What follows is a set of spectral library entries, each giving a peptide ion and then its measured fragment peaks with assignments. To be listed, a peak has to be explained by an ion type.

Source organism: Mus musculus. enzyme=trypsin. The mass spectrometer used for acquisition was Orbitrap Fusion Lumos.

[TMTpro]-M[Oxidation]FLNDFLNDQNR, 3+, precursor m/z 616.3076
{120.081, 100%}(Imm-F)  {158.092, 14%}(y1-NH3)
{175.119, 49%}(y1)  {305.214, 38%}(whole tag)
{417.220, 41%}(y3)  {452.249, 89%}(b1)
{532.247, 17%}(y4)  {535.320, 20%}(b2-CH4SO)
{571.323, 24%}(a2)  {599.318, 98%}(b2)
{629.264, 15%}(y5-NH3)  {646.290, 64%}(y5)
{712.400, 27%}(b3)  {759.374, 51%}(y6)
{877.473, 29%}(b5-CH4SO)  {906.442, 27%}(y7)
{941.471, 31%}(b5)  {1021.469, 15%}(y8)
{1135.511, 23%}(y9)
Est. probability: 99%

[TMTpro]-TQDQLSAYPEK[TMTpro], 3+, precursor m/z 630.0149
{136.075, 44%}(Imm-Y)  {199.107, 10%}(PE-CO internal)
{227.102, 7%}(PE internal)  {244.092, 10%}(QD internal)
{305.214, 40%}(whole tag)  {406.262, 26%}(b1)
{451.319, 71%}(y1)  {534.320, 39%}(b2)
{562.351, 8%}(y2-H2O)  {580.361, 35%}(y2)
{649.347, 46%}(b3)  {677.414, 100%}(y3)
{749.410, 8%}(a4)  {777.405, 67%}(b4)
{890.490, 8%}(b5)  {959.507, 14%}(b6-H2O)
{977.520, 13%}(b6)  {1030.547, 7%}(b7-H2O)
{1048.557, 9%}(b7)
Est. probability: 99%

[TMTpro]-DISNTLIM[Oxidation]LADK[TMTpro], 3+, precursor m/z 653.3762
{305.214, 32%}(whole tag)  {319.193, 19%}(y3^2)
{420.241, 22%}(b1)  {451.319, 100%}(y1)
{566.346, 22%}(y2)  {637.384, 21%}(y3)
{734.399, 16%}(b4)  {817.436, 37%}(b5-H2O)
{835.446, 47%}(b5)  {948.528, 25%}(b6)
Est. probability: 99%